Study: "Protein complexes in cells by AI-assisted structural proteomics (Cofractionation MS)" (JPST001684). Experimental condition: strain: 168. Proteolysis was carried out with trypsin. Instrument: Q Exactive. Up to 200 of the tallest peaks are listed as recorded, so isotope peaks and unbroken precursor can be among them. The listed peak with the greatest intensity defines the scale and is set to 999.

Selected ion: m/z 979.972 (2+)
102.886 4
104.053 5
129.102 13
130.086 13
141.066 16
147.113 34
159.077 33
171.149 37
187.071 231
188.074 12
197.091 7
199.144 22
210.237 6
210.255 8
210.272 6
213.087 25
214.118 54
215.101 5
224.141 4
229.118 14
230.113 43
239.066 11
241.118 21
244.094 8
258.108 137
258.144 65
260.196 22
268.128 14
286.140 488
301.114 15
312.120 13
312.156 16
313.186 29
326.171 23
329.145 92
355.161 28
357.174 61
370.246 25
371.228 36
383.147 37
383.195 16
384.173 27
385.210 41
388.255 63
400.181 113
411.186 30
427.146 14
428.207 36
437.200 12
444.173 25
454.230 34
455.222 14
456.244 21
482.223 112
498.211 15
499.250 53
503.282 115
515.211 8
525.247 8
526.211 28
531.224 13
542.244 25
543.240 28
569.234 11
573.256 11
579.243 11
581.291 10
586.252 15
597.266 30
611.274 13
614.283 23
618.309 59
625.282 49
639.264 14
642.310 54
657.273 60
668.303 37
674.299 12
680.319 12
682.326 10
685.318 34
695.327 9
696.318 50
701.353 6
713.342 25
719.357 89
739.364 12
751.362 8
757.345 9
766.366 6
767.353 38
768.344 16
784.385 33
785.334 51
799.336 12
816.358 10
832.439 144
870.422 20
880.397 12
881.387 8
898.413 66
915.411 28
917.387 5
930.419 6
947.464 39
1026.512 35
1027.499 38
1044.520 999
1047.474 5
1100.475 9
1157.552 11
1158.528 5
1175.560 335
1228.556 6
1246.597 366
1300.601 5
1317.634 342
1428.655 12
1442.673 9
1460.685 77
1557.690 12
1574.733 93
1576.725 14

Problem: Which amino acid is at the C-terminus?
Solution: Lysine, i.e. K.

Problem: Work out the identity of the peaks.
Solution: 147.113 y1 | 260.196 y2 | 388.255 y3 | 503.282 y4 | 618.309 y5 | 719.357 y6 | 832.439 y7 | 947.464 y8 | 1044.520 y9 | 1175.560 y10 | 1246.597 y11 | 1317.634 y12 | 1460.685 y13 | 1574.733 y14 | 187.071 b2 | 286.140 b3 | 385.210 b4 | 499.250 b5 | 642.310 b6 | 713.342 b7 | 784.385 b8 | 129.102 y1-H2O | 130.086 y1-NH3 | 370.246 y3-H2O | 371.228 y3-NH3 | 701.353 y6-H2O | 1026.512 y9-H2O | 1027.499 y9-NH3 | 1157.552 y10-H2O | 1158.528 y10-NH3 | 1300.601 y12-NH3 | 1442.673 y13-H2O | 268.128 b3-H2O | 482.223 b5-NH3 | 625.282 b6-NH3 | 696.318 b7-NH3 | 766.366 b8-H2O | 767.353 b8-NH3 | 159.077 a2 | 258.144 a3 | 171.149 VV-CO internal | 197.091 E[Methyl]A-H2O internal | 199.144 VV internal | 213.087 PD internal | 214.118 VN internal | 215.101 E[Methyl]A internal | 229.118 EV internal | 230.113 NE[Methyl]-CO internal | 244.094 DQ internal | 258.108 NE[Methyl] internal | 313.186 VVN internal | 326.171 PDL internal | 329.145 NE[Methyl]A internal | 357.174 VNE[Methyl] internal | 400.181 NE[Methyl]AA internal | 456.244 VVNE[Methyl] internal | 542.244 PDLTD internal | 657.273 PDLTDD internal | 104.053 M immonium | 188.074 b2 isotope

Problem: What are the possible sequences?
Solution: GEVVNE[Methyl]AAMPDLTDDQLK
Confidence: fairly confident, 90%